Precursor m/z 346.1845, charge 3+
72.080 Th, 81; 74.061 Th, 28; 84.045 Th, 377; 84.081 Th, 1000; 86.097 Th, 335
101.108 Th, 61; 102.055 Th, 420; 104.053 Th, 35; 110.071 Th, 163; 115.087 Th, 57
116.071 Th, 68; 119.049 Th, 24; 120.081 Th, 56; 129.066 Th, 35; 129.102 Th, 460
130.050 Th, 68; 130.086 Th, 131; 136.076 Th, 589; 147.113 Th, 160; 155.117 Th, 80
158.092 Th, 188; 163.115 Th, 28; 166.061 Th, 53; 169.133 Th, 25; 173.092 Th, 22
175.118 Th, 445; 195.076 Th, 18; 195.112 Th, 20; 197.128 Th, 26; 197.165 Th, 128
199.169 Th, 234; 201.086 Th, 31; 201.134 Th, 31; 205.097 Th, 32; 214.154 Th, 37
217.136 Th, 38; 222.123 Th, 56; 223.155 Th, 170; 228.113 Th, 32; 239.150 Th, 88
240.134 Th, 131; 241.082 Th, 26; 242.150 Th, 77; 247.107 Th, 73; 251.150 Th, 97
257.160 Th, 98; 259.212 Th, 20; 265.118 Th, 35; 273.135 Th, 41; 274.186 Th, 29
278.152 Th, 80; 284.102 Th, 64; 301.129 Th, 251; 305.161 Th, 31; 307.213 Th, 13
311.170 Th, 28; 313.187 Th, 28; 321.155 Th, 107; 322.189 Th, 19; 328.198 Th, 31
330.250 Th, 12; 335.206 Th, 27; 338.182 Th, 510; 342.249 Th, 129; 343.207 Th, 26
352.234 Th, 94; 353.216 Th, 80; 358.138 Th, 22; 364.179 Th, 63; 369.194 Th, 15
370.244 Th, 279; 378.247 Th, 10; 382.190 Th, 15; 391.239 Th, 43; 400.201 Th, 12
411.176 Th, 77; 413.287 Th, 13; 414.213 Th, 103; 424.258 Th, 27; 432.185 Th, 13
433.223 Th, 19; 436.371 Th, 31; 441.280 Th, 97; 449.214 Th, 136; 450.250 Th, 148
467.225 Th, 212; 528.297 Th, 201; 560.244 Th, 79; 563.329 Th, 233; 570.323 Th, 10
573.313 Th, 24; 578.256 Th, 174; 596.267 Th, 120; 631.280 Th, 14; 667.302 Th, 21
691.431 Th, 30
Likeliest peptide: KQIAEEYR
Probability correct: 99%
Also possible: -
Mods: none; Elemental formula: C45H73N13O15; Monoisotopic mass: 1035.5349 Da; Bond coverage: 6 of 7; Observed mass: 1035.532 Da; Order not fixed by the main ion series: K1-Q2
Fragment assignments: 84.045 [immonium E-H2O], 84.081 [immonium K-NH3], 86.097 [immonium L/I], 101.108 [a1], 102.055 [immonium E], 120.081 [b2-H2O^2], 136.076 [immonium Y], 158.092 [y1-NH3], 175.118 [y1], 239.150 [b2-H2O], 240.134 [b2-NH3], 257.160 [b2], 313.187 [int(QIA)], 321.155 [y2-NH3], 338.182 [y2], 342.249 [a3], 352.234 [b3-H2O], 353.216 [b3-NH3], 370.244 [b3], 413.287 [a4], 424.258 [b4-NH3], 441.280 [b4], 449.214 [y3-H2O], 467.225 [y3], 570.323 [b5], 578.256 [y4-H2O], 596.267 [y4], 667.302 [y5]

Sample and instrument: Taxon: Schistosoma mansoni. Sample conditions: material: male head; time: adult, 45 days after mouse infection; sex: male. The enzyme used for digestion was trypsin.